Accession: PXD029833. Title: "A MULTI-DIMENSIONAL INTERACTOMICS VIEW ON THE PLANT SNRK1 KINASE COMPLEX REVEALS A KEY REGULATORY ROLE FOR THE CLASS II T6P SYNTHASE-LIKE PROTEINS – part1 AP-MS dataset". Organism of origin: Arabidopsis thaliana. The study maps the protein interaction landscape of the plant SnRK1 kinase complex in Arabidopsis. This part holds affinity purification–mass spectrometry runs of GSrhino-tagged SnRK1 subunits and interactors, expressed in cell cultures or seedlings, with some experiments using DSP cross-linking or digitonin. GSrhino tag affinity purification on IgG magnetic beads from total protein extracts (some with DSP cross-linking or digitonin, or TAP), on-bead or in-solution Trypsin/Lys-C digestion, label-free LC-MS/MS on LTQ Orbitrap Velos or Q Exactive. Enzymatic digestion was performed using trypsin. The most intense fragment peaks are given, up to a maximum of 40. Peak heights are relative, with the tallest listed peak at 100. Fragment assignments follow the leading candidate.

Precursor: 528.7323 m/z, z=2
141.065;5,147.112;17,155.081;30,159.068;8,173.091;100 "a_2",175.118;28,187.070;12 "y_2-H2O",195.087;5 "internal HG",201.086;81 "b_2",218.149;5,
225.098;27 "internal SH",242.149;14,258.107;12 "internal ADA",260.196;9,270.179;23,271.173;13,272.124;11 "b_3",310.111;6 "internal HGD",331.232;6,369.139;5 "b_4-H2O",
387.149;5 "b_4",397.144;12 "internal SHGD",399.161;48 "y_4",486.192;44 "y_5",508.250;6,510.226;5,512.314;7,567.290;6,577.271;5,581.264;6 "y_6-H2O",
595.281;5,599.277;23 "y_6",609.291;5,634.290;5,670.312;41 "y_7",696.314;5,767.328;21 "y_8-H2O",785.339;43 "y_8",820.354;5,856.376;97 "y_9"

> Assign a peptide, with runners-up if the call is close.
AEADALSHGDA (near certain, 99%)

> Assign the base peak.
That's a_2 at m/z 173.091, in other words the first 2 residues (AE), charge 1+, minus CO.

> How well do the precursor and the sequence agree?
The calculated m/z comes out at 528.7333, for an error of -1.8 ppm.

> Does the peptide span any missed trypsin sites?
No missed sites.